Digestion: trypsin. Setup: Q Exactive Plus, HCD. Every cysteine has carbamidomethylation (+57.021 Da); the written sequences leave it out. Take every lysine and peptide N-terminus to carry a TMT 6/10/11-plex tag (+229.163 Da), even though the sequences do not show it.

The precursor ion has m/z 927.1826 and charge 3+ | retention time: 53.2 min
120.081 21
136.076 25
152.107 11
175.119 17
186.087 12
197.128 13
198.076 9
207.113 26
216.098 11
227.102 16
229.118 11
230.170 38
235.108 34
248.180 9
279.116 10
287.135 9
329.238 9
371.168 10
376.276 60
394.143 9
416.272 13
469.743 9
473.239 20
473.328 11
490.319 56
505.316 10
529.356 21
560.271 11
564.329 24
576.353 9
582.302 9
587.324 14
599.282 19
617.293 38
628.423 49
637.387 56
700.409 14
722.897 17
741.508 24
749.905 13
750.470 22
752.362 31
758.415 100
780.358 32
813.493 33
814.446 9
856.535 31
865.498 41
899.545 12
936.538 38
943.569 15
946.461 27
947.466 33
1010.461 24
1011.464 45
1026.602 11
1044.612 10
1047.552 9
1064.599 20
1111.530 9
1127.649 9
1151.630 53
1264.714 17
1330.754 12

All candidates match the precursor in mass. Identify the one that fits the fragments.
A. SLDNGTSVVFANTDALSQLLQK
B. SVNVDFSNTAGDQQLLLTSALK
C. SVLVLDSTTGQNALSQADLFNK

The answer is C. Matches (b and y ions) = 1 for A, 2 for B and 17 for C.

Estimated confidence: very strong
Peak assignments: y1 at 376.276 | y2 at 490.319 | y3 at 637.387 | y4 at 750.470 | y5 at 865.498 | y6 at 936.538 | y7 at 1064.599 | y8 at 1151.630 | y9 at 1264.714 | b2 at 416.272 | b3 at 529.356 | b4 at 628.423 | b5 at 741.508 | b6 at 856.535 | b7 at 943.569 | b8 at 1044.612 | b11 at 1330.754 | b8-H2O at 1026.602 | b9-H2O at 1127.649 | int. GQ at 186.087 | int. SQ at 216.098 | int. LD at 229.118 | int. TGQ at 287.135 | int. GQNA at 371.168 | immonium F at 120.081 | intact tag at 230.170